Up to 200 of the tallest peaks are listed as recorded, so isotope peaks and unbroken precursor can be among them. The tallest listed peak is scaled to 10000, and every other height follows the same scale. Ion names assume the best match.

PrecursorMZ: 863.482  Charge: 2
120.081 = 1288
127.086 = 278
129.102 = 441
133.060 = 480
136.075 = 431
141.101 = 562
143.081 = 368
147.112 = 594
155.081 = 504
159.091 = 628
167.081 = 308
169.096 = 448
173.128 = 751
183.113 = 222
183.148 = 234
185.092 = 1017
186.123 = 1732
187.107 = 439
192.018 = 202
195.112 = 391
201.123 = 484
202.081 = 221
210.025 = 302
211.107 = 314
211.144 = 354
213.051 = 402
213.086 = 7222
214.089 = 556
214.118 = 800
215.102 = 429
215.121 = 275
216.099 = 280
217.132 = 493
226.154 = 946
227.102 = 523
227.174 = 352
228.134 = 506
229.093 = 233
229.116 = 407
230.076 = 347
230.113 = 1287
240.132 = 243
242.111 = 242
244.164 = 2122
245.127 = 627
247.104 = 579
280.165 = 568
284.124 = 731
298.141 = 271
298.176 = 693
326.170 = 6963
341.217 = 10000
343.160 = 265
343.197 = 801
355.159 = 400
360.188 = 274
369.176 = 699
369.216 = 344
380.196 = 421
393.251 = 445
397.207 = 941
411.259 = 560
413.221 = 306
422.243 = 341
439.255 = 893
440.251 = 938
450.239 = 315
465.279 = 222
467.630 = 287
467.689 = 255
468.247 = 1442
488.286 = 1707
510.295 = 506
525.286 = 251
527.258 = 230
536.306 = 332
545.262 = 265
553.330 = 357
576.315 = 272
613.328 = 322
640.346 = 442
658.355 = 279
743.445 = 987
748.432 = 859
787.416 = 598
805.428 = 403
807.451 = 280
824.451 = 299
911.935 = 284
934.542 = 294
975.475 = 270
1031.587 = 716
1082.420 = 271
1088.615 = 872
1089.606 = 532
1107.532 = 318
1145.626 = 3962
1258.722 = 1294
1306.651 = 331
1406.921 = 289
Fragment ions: Imm-F 120.081, y1-H2O 129.102, b2 143.081, y1 147.112, y2-H2O 226.154, int. LGG 228.134, b3 240.132, int. GPS 242.111, y2 244.164, int. APD 284.124, int. PDL 326.170, y3 341.217, b4 355.159, int. APDL 397.207, int. PDLL 439.255, a5 440.251, b5-H2O 450.239, b5 468.247, y4 488.286, y10-NH3²⁺ 536.306, y6 748.432, y8 934.542, y9 1031.587, y10 1088.615, y11 1145.626, y12 1258.722
Putative IDs:
#1 AAPDLLGGPSVFIFPPK, probability 99%
PTMs: none; Chemical formula: C84H128N18O21; Calculated mass: 1724.9501 Da; Share of listed intensity explained: 50%; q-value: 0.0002; Specificity: one end was not made by the enzyme; Residues whose order the peaks leave open: S10-V11, F12-I13

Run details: Sample from Mus musculus. Experimental condition: strain: C57BL/6J; material: testis; time: 8 weeks of age; extract: calmodulin immunoprecipitation eluate. Protein digestion was performed with trypsin. The measurements were made on Q Exactive HF. These are deconvoluted peaks, so an ion of higher charge, the precursor included, can appear at its 1+ m/z.